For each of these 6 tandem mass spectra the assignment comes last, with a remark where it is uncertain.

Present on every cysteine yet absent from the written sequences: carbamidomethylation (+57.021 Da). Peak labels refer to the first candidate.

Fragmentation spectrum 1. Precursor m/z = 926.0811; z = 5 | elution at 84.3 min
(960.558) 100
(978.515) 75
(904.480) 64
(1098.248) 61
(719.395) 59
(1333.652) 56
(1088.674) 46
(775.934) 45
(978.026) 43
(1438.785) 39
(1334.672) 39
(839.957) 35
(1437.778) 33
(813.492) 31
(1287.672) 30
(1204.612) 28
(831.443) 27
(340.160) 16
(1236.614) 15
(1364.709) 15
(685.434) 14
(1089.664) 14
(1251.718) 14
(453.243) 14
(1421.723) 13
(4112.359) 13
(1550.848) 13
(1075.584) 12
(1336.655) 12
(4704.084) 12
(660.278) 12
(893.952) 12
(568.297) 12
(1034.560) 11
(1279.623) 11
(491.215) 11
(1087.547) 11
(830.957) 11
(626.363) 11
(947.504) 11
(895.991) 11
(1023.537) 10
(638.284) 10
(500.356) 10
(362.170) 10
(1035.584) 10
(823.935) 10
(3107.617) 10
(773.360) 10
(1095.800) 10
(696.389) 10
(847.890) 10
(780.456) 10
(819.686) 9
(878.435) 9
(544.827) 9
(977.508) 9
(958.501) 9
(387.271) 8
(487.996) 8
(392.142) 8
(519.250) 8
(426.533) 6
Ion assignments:
387.271,y3 +LVR
500.356,y4 +L
685.434,y6 +NA
813.492,y7 +Q
960.558,y8 +F
1088.674,y9 +K
544.827,y9^2
1251.718,y10 +Y
626.363,y10^2
1437.778,y12 +GE
719.395,y12^2
1550.848,y13 +L
775.934,y13^2
839.957,y14^2 +Q
904.480,y15^2 +E
978.026,y16^2 +F
1034.560,y17^2 +L
947.504,y23^3
1098.248,y27^3
362.170,b3 +VFD
491.215,b4 +E
638.284,b5 +F
1075.584,b9
1204.612,b10 +E
1333.652,b11 +E
1279.623,b21^2
830.957,y14-H2O^2
831.443,y14-NH3^2
895.991,y15-NH3^2
958.501,b8-H2O
340.160,int. PQN
392.142,int. FDE
453.243,int. PQNL
568.297,int. PLVEE
1438.785,y12 13C
Top hit: VFDEFKPLVEEPQNLIKQNCELFEQLGEYKFQNALLVR at M+1 (low); else VFDEFKPLVEEPQNLIKQN[+0.9840]CELFEQLGEYKFQNALLVR (very low)

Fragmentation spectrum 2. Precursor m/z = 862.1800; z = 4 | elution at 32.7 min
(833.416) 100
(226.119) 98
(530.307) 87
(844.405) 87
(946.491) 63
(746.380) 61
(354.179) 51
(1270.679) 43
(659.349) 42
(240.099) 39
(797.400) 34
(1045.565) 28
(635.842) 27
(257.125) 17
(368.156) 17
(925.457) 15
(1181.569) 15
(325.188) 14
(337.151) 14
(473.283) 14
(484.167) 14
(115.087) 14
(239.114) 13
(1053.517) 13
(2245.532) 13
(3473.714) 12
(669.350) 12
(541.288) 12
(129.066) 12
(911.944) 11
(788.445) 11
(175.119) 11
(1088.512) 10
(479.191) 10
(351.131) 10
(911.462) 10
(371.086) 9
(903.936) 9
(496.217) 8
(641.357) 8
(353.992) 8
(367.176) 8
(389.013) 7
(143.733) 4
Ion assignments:
175.119,y1 +R
473.283,y4 +GQL
530.307,y5 +G
659.349,y6 +E
746.380,y7 +S
833.416,y8 +S
946.491,y9 +L
1045.565,y10 +V
1270.679,y12 +PQ
635.842,y12^2
541.288,b4
669.350,b5 +Q
797.400,b6 +Q
925.457,b7 +Q
1053.517,b8 +Q
1181.569,b9 +Q
911.944,b14^2
1088.512,b17^2 +PQQ
226.119,int. QP
257.125,int. QQ
325.188,int. PQV
354.179,int. QQP
Top hit: RQQQQQQQQQQQ[+0.9840]QQPQQPQVLSSEGGQLR (very low); else RQQQQQQQQQQ[+0.9840]QQQPQQPQVLSSEGGQLR (very low); else RQQQQQQQQQQQQQ[+0.9840]PQQPQVLSSEGGQLR (very low); else RQQQQQQQQQQQQ[+0.9840]QPQQPQVLSSEGGQLR (very low)
These differ only in where the modification sits.

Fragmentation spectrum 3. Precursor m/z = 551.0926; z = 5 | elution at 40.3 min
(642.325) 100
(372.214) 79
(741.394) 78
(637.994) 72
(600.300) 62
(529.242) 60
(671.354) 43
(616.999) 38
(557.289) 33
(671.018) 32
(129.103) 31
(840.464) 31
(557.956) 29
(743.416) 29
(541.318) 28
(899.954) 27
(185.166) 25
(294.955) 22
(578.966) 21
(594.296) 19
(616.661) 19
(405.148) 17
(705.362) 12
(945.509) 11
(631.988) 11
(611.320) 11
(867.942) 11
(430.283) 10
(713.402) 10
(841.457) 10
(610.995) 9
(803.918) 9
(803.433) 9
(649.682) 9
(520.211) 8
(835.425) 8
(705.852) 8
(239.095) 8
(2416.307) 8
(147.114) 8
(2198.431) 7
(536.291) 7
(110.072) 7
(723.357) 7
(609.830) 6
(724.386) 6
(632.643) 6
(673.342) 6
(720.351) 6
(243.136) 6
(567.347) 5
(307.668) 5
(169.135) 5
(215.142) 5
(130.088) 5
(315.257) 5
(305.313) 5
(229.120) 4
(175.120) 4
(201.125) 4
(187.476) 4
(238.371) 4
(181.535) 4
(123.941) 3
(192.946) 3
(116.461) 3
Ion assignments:
175.120,y1 +R
430.283,y4 +AAL
567.347,y5 +H
945.509,y8 +TNY
835.425,y15^2
899.954,y16^2 +E
600.300,y16^3
637.994,y17^3 +I
671.018,y18^3 +V
529.242,b5
642.325,b6 +L
741.394,b7 +V
840.464,b8 +V
557.289,b16^3
724.386,y13-H2O^2
803.433,y15-CH4SO^2
713.402,a7
201.125,int. DL-CO
215.142,int. IE-CO
229.120,int. DL
243.136,int. IE
110.072,Imm-H
671.354,y18^3 13C
Top hit: ERGADLVVIEGM[+15.9949]GRAVHTNYHAALR (fairly high)

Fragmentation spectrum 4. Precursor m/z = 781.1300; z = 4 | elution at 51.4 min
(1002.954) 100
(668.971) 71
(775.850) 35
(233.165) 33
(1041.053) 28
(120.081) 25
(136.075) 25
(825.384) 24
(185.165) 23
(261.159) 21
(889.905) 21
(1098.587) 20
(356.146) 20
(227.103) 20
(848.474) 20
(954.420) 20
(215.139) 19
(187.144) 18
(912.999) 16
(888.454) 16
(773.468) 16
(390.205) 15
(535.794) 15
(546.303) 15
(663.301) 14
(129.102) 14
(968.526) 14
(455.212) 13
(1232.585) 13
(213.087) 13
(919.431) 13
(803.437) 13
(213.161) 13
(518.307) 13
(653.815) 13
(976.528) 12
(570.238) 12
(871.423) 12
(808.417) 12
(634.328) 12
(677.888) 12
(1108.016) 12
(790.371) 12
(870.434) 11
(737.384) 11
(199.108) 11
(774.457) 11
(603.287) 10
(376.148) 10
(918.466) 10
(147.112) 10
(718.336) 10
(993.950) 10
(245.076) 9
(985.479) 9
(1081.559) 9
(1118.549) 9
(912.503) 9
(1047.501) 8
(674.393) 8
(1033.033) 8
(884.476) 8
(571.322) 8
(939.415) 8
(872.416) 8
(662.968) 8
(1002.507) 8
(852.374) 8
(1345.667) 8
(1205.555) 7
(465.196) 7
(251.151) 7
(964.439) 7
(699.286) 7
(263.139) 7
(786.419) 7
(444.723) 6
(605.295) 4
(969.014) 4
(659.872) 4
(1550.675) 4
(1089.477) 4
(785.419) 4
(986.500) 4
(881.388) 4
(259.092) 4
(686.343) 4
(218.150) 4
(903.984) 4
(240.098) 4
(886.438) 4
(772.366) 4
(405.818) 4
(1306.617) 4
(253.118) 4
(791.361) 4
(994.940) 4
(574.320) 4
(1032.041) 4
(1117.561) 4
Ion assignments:
147.112,y1 +K
518.307,y4 +SQR
674.393,y6 +GV
803.437,y7 +E
918.466,y8 +D
1047.501,y9 +E
1118.549,y10 +A
1205.555,y11 +S
603.287,y11^2
1306.617,y12 +T
653.815,y12^2
718.336,y13^2 +E
1550.675,y14 +D
775.850,y14^2
825.384,y15^2 +V
889.905,y16^2 +E
954.420,y17^2 +E
1002.954,y18^2 +P
668.971,y18^3
1108.016,y20^2 +PL
213.161,b2 +VL
605.295,b5 +DNY
129.102,y1-H2O
785.419,y7-H2O
786.419,y7-NH3
881.388,y16-NH3^2
993.950,y18-H2O^2
888.454,b8-H2O
986.500,b9-NH3
1098.587,b10-H2O
185.165,a2
187.144,int. LT-CO
199.108,int. PE-CO
215.139,int. LT
227.103,int. PE
245.076,int. DE
259.092,int. EE
356.146,int. PEE
455.212,int. PEEV
570.238,int. PEEVD
699.286,int. PEEVDE
136.075,Imm-Y
Top hit: VLDNYLTSPLPEEVDETSAEDEGVSQRK at M+1 (fairly high)

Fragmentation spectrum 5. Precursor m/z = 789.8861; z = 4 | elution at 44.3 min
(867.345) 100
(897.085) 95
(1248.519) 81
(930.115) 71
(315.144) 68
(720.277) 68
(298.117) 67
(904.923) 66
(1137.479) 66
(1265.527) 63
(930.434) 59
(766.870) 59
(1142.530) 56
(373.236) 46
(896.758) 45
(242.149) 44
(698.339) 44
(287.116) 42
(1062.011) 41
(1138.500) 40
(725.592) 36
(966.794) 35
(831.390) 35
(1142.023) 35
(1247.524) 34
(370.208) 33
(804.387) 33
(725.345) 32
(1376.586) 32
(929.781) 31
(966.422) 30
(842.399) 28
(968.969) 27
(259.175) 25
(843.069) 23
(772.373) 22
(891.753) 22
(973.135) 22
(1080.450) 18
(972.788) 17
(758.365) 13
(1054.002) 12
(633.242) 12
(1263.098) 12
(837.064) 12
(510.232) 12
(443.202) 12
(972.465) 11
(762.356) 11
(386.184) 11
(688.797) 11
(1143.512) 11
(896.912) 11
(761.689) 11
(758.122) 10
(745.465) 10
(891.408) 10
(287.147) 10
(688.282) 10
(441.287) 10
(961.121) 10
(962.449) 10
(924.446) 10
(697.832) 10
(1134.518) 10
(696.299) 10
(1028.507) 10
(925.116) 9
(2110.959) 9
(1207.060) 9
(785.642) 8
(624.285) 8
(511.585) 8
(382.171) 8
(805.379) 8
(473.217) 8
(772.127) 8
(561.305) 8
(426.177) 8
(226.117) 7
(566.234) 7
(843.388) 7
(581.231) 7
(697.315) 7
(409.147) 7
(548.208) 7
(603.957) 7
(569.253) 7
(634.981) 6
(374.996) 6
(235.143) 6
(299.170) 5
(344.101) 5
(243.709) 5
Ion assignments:
745.465,y6
373.236,y6^2
561.305,y9^2 +FND
698.339,y11^2 +CN
766.870,y12^2 +H
511.585,y12^3
831.390,y13^2 +E
904.923,y14^2 +F
968.969,y15^2 +K
1062.011,y16^2 +W
1142.023,y17^2 +C
761.689,y17^3
804.387,y18^3 +K
1263.098,y19^2 +N
842.399,y19^3
896.758,y20^3 +Y
929.781,y21^3 +V
972.465,y22^3 +Q
772.127,y24^4 +GL
242.149,b3 +AGL
370.208,b4 +Q
758.365,y12-NH3^2
299.170,int. GLQ
566.234,int. YNKC
772.373,y24^4 13C
897.085,y20^3 13C
930.115,y21^3 13C
1142.530,y17^2 13C
Top hit: AGLQVYNKCWKFEHCNFNDVTTRLR (high)
Likely also present: WQQGNVFSCSVMH (2+), giving y2 287.116, b2 315.144, y3 386.184, b3 443.202, y4 473.217, y5 633.242, y6 720.277, y7 867.345, y9 1080.450, y10 1137.479

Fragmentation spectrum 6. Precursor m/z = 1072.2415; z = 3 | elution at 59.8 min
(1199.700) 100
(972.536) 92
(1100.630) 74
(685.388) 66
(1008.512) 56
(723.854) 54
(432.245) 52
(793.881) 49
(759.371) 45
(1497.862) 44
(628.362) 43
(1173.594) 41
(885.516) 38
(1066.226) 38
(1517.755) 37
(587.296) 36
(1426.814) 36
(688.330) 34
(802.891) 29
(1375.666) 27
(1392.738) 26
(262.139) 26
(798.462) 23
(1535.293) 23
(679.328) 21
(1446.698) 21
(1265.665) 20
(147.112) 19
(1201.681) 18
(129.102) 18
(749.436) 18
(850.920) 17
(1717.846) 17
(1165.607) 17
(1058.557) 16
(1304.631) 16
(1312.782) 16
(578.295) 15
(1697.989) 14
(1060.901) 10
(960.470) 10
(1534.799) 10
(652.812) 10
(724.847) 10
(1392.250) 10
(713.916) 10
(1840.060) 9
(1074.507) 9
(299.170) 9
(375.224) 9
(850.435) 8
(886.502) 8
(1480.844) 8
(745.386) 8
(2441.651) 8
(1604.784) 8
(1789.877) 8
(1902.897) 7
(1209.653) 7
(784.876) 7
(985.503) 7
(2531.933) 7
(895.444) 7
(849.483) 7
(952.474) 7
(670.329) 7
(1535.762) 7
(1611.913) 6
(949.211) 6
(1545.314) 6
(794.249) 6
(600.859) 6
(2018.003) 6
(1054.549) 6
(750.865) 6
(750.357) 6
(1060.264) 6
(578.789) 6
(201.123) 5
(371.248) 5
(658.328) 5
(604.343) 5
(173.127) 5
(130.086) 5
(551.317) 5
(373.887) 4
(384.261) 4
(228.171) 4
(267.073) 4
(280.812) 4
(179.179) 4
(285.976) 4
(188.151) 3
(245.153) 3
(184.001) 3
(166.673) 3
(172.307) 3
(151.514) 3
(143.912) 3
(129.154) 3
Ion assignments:
147.112,y1 +K
262.139,y2 +D
375.224,y3 +L
432.245,y4 +G
628.362,y6 +PV
685.388,y7 +G
798.462,y8 +L
885.516,y9 +S
972.536,y10 +S
1100.630,y11 +K
1199.700,y12 +V
1312.782,y13 +I
1426.814,y14 +N
713.916,y14^2
1497.862,y15 +A
749.436,y15^2
1697.989,y17 +SI
849.483,y17^2
1840.060,y19 +AA
745.386,b7
960.470,b9 +SQ
1074.507,b10 +N
1173.594,b11 +V
587.296,b11^2
1304.631,b12 +M
652.812,b12^2
1375.666,b13 +A
688.330,b13^2
1446.698,b14 +A
723.854,b14^2
1517.755,b15 +A
759.371,b15^2
1604.784,b16 +S
802.891,b16^2
1717.846,b17 +I
1902.897,b19 +AN
1008.512,b20^2 +I
1165.607,b23^2 +VKS
1265.665,b25^2 +SL
1392.250,b28^2 +GPV
1534.799,b31^2 +GLD
129.102,y1-H2O
130.086,y1-NH3
1480.844,y15-NH3
578.295,b11-H2O^2
578.789,b11-NH3^2
679.328,b13-H2O^2
750.357,b15-H2O^2
750.865,b15-NH3^2
793.881,b16-H2O^2
850.435,b17-H2O^2
850.920,b17-NH3^2
1066.226,precursor-H2O^3
173.127,int. SI-CO
201.123,int. SI
228.171,int. VK
299.170,int. IAN
1535.293,b31^2 13C
Top hit: STGETIRSQNVMAAASIANIVKSSLGPVGLDK (high)

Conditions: The analysed material came from Homo sapiens. Protein cleavage by trypsin. The data were collected using HCD fragmentation.